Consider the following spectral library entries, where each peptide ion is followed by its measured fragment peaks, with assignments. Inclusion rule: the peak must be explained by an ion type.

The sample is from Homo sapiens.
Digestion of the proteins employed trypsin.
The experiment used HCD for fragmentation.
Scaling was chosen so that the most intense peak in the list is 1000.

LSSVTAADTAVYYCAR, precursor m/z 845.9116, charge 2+
159.113=57 [int(SV-CO)]
173.128=82 [a2]
175.119=113 [y1]
183.113=79 [b2-H2O]
187.108=59 [int(SV)]
201.123=199 [b2]
270.145=344 [b3-H2O]
288.155=87 [b3]
369.213=99 [b4-H2O]
512.228=91 [y4]
675.292=219 [y5]
774.361=200 [y6]
946.445=341 [y8]
1061.471=626 [y9]
1132.509=833 [y10]
1203.543=790 [y11]
1286.581=68 [y12-H2O]
1304.593=1000 [y12]
1403.658=56 [y13]
ID confidence: 99%

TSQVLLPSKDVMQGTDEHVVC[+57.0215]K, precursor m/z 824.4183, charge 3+
171.076=46 [b2-H2O]
200.139=53 [int(QV-CO)]
213.159=92 [int(VL)]
216.097=63 [int(SQ)]
228.134=59 [int(QV)]
299.135=135 [b3-H2O]
307.143=242 [y2]
313.187=89 [int(PSK)]
315.166=61 [int(SQV)]
317.145=297 [b3]
341.218=73 [int(QVL)]
388.220=52 [a4]
406.212=253 [y3]
416.214=333 [b4]
428.213=100 [int(PSKD)]
428.251=50 [int(SQVL)]
505.279=90 [y4]
511.287=102 [b5-H2O]
527.282=81 [int(PSKDV)]
529.298=131 [b5]
578.259=104 [y10-NH3^2]
624.371=75 [b6-H2O]
642.336=107 [y5]
658.322=134 [int(PSKDVM)]
771.382=122 [y6]
886.407=73 [y7]
906.423=166 [y16-H2O^2]
915.428=1000 [y16^2]
963.463=79 [y17-NH3^2]
971.970=404 [y17^2]
987.455=84 [y8]
1028.513=273 [y18^2]
1044.477=333 [y9]
1069.584=83 [b10]
1078.047=159 [y19^2]
1155.510=126 [y10-NH3]
1168.656=81 [b11]
1172.536=142 [y10]
1299.689=57 [b12]
1303.574=206 [y11]
1402.638=58 [y12]
1517.668=98 [y13]
1829.857=61 [y16]
ID confidence: 99%